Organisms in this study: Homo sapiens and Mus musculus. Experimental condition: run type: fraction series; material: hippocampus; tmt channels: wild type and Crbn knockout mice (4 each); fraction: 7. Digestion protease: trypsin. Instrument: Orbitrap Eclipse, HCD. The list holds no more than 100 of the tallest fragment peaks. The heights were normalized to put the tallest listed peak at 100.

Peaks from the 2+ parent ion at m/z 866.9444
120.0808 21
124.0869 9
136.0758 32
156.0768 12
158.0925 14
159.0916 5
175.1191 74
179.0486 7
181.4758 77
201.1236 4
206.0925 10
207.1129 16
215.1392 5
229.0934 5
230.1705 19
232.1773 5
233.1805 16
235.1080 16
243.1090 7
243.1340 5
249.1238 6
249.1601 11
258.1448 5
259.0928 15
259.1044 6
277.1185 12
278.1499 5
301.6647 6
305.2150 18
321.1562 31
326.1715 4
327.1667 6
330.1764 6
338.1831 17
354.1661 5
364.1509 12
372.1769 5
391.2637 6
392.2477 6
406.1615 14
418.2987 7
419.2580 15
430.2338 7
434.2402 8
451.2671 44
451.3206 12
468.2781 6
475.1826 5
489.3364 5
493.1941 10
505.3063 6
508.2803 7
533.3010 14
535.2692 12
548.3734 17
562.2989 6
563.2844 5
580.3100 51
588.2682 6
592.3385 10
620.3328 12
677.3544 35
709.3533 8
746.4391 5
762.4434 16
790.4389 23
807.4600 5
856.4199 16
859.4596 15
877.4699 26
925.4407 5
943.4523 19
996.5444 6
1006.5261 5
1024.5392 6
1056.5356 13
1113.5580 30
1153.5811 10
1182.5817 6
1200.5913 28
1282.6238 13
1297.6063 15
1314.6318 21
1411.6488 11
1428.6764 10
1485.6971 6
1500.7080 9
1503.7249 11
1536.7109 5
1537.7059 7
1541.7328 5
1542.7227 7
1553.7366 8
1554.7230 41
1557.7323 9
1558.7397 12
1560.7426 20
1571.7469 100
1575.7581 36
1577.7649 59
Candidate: [TMTpro]-NNSGLSFEELYR (prob. 99%)
Formula: C70[13C]7H118N18[15N]2O25 | Error: -0.6 ppm | Share of listed intensity explained: 56%
Peaks accounted for:
120.0808 immonium F
136.0758 immonium Y
158.0925 y1-NH3
175.1191 y1
201.1236 int. LS
207.1129 int. SF-CO
215.1392 int. EL-CO
235.1080 int. SF
243.1340 int. EL
249.1238 int. FE-CO
258.1448 int. SGL
259.0928 int. EE
259.1044 int. NSG
277.1185 int. FE
305.2150 whole tag
321.1562 y2-NH3
338.1831 y2
354.1661 int. EEL-H2O
364.1509 int. SFE
372.1769 int. EEL
391.2637 a1
406.1615 int. FEE
419.2580 b1
434.2402 y3-NH3
451.2671 y3
493.1941 int. SFEE
505.3063 a2
533.3010 b2
562.2989 y4-H2O
563.2844 y4-NH3
580.3100 y4
592.3385 a3
620.3328 b3
677.3544 b4
709.3533 y5
762.4434 a5
790.4389 b5
856.4199 y6
859.4596 b6-H2O
877.4699 b6
925.4407 y7-H2O
943.4523 y7
996.5444 a7
1006.5261 b7-H2O
1024.5392 b7
1056.5356 y8
1113.5580 y9
1153.5811 b8
1182.5817 y10-H2O
1200.5913 y10
1282.6238 b9
1297.6063 y11-NH3
1314.6318 y11
1541.7328 b11-NH3